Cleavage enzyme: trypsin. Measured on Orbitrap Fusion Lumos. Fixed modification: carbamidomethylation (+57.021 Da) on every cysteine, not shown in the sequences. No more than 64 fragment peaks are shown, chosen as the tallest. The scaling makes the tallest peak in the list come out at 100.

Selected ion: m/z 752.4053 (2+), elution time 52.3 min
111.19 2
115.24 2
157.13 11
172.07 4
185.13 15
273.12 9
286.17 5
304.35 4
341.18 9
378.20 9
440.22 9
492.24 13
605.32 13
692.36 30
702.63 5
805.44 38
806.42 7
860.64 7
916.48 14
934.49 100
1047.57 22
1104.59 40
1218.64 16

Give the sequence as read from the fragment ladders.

The precursor has m/z 752.4053 and charge 2+, which gives a neutral mass of 1502.796 Da.

The y ions, taken from the C-terminus, build up from water plus a proton (19.018):
y? 378.20: +359.18 = a stretch that the mass alone does not identify
y? 492.24: +114.04 = N
y? 605.32: +113.08 = L/I
y? 692.36: +87.04 = S
y? 805.44: +113.08 = L/I
y? 934.49: +129.05 = E
y? 1047.57: +113.08 = L/I
y? 1104.59: +57.02 = G
y? 1218.64: +114.05 = N
Beyond the last y ion, up to the whole peptide (MH+): 285.16 = a gap, perhaps E + R, or V + W

With a proton (1.007) as the starting point, the b ladder from the N-terminus reads:
b2 185.13: +184.12 = a gap, perhaps A + L/I
b3 286.17: +101.04 = T

From these steps alone: <gap 184.12>TNGLELSLN<gap 359.18>. I and L are not distinguished.

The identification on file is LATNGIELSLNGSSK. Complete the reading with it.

The gap of 184.12 is LA, calculated 184.121.
The gap of 359.18 is GSSK, calculated 359.180.
Total: 1502.794 Da calculated, 1502.796 Da from the precursor.

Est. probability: 99%
Peak annotations:
157.13: a2
172.07: NG internal
185.13: b2
273.12: TNG internal
286.17: b3
378.20: y4
440.22: b5-NH3
492.24: y5
605.32: y6
692.36: y7
805.44: y8
916.48: y9-H2O
934.49: y9
1047.57: y10
1104.59: y11
1218.64: y12